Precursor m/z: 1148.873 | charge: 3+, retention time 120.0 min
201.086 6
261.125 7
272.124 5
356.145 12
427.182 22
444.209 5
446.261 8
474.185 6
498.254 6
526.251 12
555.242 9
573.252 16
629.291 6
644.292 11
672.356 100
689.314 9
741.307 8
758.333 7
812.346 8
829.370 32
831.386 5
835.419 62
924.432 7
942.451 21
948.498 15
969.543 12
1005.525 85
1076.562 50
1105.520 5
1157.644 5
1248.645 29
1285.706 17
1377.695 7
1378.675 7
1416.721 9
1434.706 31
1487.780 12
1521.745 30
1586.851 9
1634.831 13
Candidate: AEASDVANAIYDGTDAVM(ox)LSGETAAGLYPEEAVK (confidence 99%)
Modified residues: oxidation on M18
Backbone bonds with an ion: 20 of 33
Precursor neutral mass: 3443.597 Da
Peak assignments: 446.261 is y4, 672.356 is y6, 835.419 is y7, 948.498 is y8, 1005.525 is y9, 1076.562 is y10, 1248.645 is y12, 1377.695 is y13, 1434.706 is y14, 1521.745 is y15, 1634.831 is y16, 201.086 is b2, 272.124 is b3, 474.185 is b5, 573.252 is b6, 644.292 is b7, 758.333 is b8, 829.370 is b9, 942.451 is b10, 1105.520 is b11, 555.242 is b6-H2O, 741.307 is b8-NH3, 812.346 is b9-NH3, 924.432 is b10-H2O, 261.125 is int M(ox)L, 356.145 is int PEE, 427.182 is int PEEA, 526.251 is int PEEAV

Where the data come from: This sample is of Staphylococcus aureus origin. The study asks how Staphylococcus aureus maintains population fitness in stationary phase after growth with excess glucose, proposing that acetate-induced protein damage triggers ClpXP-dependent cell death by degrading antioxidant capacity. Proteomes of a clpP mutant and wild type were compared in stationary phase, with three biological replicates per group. Protease for the digest: trypsin. The data come from Orbitrap Fusion Lumos.